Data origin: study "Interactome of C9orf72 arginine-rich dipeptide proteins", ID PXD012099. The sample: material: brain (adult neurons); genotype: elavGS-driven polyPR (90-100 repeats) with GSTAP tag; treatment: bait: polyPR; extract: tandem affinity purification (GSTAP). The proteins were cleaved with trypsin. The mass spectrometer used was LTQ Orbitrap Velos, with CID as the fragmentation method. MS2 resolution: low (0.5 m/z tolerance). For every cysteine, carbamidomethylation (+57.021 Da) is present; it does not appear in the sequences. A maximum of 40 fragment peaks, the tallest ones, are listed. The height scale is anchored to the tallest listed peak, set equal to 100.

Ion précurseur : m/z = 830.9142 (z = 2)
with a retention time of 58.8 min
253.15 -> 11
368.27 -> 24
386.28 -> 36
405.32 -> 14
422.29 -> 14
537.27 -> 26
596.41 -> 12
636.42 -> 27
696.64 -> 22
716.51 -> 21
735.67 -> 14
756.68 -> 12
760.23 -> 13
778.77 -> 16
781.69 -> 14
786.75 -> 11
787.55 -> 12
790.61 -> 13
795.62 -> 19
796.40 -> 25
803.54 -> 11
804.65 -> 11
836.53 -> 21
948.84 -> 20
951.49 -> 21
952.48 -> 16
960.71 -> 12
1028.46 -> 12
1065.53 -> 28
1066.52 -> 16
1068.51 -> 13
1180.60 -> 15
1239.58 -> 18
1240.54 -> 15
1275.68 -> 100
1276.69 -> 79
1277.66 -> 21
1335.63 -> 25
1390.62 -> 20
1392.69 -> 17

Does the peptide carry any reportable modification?
Yes. What should be reported: formylation on the N-terminus.

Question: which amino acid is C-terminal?
K, lysine.

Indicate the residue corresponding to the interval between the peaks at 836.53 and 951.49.
Spacing 114.96 -> aspartate (D), residue mass 115.03.

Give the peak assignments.
y3 +QFK: 422.29
y4 +D: 537.27
y5 +V: 636.42
y7 +TV: 836.53
y8 +D: 951.49
y9 +N: 1065.53
y11 +PL: 1275.68
y12 +D: 1390.62
b3 +[+27.9949]-NKD: 386.28
b5 +PL: 596.41
b11: 1239.58
y3-NH3: 405.32
b2-H2O: 253.15
b3-H2O: 368.27
y8 iso1: 952.48
y9 iso1: 1066.52
b11 iso1: 1240.54
y11 iso1: 1276.69

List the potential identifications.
{"[+27.9949]-NKDPLNDTVVDQFK": "90%"}